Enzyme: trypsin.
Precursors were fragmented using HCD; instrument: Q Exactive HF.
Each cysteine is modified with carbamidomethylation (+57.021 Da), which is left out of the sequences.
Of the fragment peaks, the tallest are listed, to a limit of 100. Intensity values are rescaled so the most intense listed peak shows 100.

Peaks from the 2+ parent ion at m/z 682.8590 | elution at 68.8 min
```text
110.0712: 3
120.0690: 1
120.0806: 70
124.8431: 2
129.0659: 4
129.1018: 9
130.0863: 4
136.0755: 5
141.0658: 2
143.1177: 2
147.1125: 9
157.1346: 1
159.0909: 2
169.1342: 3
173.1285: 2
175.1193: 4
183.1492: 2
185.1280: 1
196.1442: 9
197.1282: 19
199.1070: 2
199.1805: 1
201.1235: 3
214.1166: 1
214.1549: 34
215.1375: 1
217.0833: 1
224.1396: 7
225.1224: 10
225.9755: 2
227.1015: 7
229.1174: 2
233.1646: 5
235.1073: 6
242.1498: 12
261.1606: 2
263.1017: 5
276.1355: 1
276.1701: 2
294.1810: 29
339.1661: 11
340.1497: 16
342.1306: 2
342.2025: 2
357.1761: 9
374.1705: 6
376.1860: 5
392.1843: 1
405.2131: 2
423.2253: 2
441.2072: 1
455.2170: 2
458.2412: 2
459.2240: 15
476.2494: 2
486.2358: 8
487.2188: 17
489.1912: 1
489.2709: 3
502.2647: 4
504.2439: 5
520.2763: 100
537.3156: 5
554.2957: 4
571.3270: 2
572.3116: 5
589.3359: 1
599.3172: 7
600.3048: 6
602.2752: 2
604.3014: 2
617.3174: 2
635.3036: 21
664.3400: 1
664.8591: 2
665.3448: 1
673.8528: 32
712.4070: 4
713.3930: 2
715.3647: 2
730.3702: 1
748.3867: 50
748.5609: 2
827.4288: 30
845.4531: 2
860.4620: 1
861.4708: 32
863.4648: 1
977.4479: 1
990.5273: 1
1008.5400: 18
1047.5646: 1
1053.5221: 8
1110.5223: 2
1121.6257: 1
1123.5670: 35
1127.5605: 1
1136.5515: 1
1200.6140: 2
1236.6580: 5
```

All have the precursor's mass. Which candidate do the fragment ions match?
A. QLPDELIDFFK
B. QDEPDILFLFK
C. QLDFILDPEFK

C (QLDFILDPEFK). Matched fragment ions of the b and y series: 5 for A, 4 for B and 13 for C.

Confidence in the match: almost certain, 99%
Annotation: {"immonium F": 120.0806, "y1-H2O": 129.1018, "y1-NH3": 130.0863, "y1": 147.1125, "internal PE-CO": 199.1070, "internal LD-CO": 201.1235, "a2": 214.1549, "b2-H2O": 224.1396, "b2-NH3": 225.1224, "internal PE": 227.1015, "internal LD": 229.1174, "internal FI-CO": 233.1646, "internal DF-CO": 235.1073, "b2": 242.1498, "internal FI": 261.1606, "internal DF": 263.1017, "y2-H2O": 276.1701, "y2": 294.1810, "b3-H2O": 339.1661, "b3-NH3": 340.1497, "internal DPE": 342.1306, "internal ILD": 342.2025, "b3": 357.1761, "internal PEF": 374.1705, "internal LDF": 376.1860, "y3-H2O": 405.2131, "y3": 423.2253, "internal LDPE": 455.2170, "a4": 476.2494, "b4-H2O": 486.2358, "b4-NH3": 487.2188, "internal LDFI": 489.2709, "y4-H2O": 502.2647, "b4": 504.2439, "y4": 520.2763, "b5-H2O": 599.3172, "b5-NH3": 600.3048, "y5": 635.3036, "p-H2O^2": 673.8528, "b6-H2O": 712.4070, "b6-NH3": 713.3930, "y6-H2O": 730.3702, "y6": 748.3867, "b7-H2O": 827.4288, "y7": 861.4708, "y8-H2O": 990.5273, "y8": 1008.5400, "b9-H2O": 1053.5221, "y9": 1123.5670, "y10": 1236.6580}